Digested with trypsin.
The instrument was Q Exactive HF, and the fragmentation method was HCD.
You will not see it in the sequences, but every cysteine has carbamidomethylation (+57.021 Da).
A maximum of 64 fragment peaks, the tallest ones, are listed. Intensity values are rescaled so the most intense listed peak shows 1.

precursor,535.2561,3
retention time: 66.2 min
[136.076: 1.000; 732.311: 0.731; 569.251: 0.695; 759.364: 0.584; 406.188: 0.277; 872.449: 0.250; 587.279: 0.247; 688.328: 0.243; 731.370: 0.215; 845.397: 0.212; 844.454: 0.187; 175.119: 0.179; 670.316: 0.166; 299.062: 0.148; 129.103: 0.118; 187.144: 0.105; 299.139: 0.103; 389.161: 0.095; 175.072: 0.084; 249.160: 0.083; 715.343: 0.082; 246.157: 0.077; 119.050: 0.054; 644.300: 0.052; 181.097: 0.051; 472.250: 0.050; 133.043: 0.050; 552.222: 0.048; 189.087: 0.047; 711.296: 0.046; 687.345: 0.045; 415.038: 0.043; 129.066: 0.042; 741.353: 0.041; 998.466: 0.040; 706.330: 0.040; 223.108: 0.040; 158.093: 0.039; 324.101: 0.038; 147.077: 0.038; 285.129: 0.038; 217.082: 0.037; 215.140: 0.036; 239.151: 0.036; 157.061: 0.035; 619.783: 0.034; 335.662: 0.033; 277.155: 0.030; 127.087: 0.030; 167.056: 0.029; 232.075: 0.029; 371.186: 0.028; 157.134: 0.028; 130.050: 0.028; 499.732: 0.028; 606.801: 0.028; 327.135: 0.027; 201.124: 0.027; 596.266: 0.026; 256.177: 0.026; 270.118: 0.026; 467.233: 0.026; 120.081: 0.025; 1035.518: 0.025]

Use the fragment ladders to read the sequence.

In neutral form, the 3+ precursor at m/z 535.2561 has a mass of 1602.746 Da.

Stepping through the y ions from the C-terminus, beginning from water plus a proton (19.018):
y1 175.119: +156.101 = R
y2 246.157: +71.038 = A
y3 406.188: +160.031 = C(+57.02)
y4 569.251: +163.063 = Y
y5 732.311: +163.060 = Y
y6 845.397: +113.086 = L/I
Gap from the last y ion to MH+: 758.36 = unidentified residues

b series, N-terminal residue first, counted from a proton (1.007):
b2 256.177: +255.170 = a gap that may be R + V (this step gives no order)
b4 472.250: +216.073 = a gap that may be D + T, or E + S (this step gives no order)
b5 587.279: +115.029 = D
b6 688.328: +101.049 = T
b7 759.364: +71.036 = A
b8 872.449: +113.085 = L/I
b9 1035.518: +163.069 = Y

The steps fix [255.170 Da][216.073 Da]DTALYYCAR, where a mass stands for residues that they leave open. Read L as L or I.

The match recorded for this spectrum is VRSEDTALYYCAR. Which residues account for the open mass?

The gap of 255.170 is VR, calculated 255.170.
The gap of 216.073 is SE, calculated 216.075.
Total: 1602.746 Da calculated, 1602.746 Da from the precursor.

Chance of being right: 99%
What each peak is: 133.043 is imm(C(cam)) | 136.076 is imm(Y) | 158.093 is y1-NH3+ | 175.119 is y1+ | 189.087 is SE-CO internal | 217.082 is SE internal | 232.075 is CA internal | 239.151 is b2-NH3+ | 246.157 is y2+ | 249.160 is LY-CO internal | 256.177 is b2+ | 277.155 is LY internal | 285.129 is y4++ | 299.139 is YY-CO internal | 324.101 is YC internal | 327.135 is YY internal | 335.662 is b6-H2O++ | 389.161 is y3-NH3+ | 406.188 is y3+ | 472.250 is b4+ | 552.222 is y4-NH3+ | 569.251 is y4+ | 587.279 is b5+ | 670.316 is b6-H2O+ | 688.328 is b6+ | 731.370 is a7+ | 732.311 is y5+ | 741.353 is b7-H2O+ | 759.364 is b7+ | 844.454 is a8+ | 845.397 is y6+ | 872.449 is b8+ | 1035.518 is b9+